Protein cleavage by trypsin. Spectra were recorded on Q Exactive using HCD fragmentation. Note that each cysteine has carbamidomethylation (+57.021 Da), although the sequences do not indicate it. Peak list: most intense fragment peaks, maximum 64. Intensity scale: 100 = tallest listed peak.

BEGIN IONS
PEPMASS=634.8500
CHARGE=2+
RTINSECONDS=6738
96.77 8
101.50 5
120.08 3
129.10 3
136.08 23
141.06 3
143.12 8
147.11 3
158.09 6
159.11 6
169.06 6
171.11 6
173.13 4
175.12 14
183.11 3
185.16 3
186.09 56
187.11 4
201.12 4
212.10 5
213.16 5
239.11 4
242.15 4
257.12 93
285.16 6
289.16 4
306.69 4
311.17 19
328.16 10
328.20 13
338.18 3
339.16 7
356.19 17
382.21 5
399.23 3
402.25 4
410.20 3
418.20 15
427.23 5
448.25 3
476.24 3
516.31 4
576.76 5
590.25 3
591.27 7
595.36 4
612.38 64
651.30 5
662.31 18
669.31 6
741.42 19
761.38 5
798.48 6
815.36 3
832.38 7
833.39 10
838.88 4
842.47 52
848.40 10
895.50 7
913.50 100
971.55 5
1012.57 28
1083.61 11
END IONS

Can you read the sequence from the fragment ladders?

With a charge of 2+, the precursor at m/z 634.8500 amounts to 1267.685 Da as a neutral molecule.

y series from the C-terminal end, starting value H2O + H+ (19.018):
y1 175.12: +156.10 = R
y2 289.16: +114.04 = N
y3 402.25: +113.09 = L/I
y5 612.38: +210.13 = tentatively L/I + P, order unknown
y6 741.42: +129.04 = E
y7 842.47: +101.05 = T
y8 913.50: +71.03 = A
y9 1012.57: +99.07 = V
y10 1083.61: +71.04 = A
Taking the last y ion from MH+ leaves 185.08 = tentatively A + N, or G + Q, order unknown

b series, N-terminal end first, starting from the mass of a proton (1.007):
b2 186.09: +185.08 = tentatively A + N, or G + Q, order unknown
b3 257.12: +71.03 = A
b4 356.19: +99.07 = V
b5 427.23: +71.04 = A

So far the sequence reads {185.08}AVATE{210.13}LNR, with masses in place of the unread parts. Leu and Ile weigh the same, so both are written L.

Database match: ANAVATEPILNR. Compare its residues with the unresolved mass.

Gap 185.08 -> AN (185.080)
Gap 210.13 -> PI (210.137)
Calculated mass 1267.688 Da; observed 1267.685 Da.

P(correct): 0.99
Annotated peaks: 913.50: y(8), 257.12: b(3), 612.38: y(5), 186.09: b(2), 842.47: y(7), 1012.57: y(9), 741.42: y(6), 356.19: b(4), 175.12: y(1), 328.20: a(4), 1083.61: y(10), 143.12: int. AV-CO, 339.16: b(4)-NH3, 895.50: y(8)-H2O, 285.16: int. NAV, 169.06: b(2)-NH3, 158.09: a(2), 171.11: int. AV, 427.23: b(5), 239.11: b(3)-H2O, 289.16: y(2), 595.36: y(5)-NH3, 402.25: y(3), 242.15: int. AVA, 448.25: y(8)-H2O²⁺, 410.20: b(5)-NH3, 338.18: b(4)-H2O, 399.23: a(5)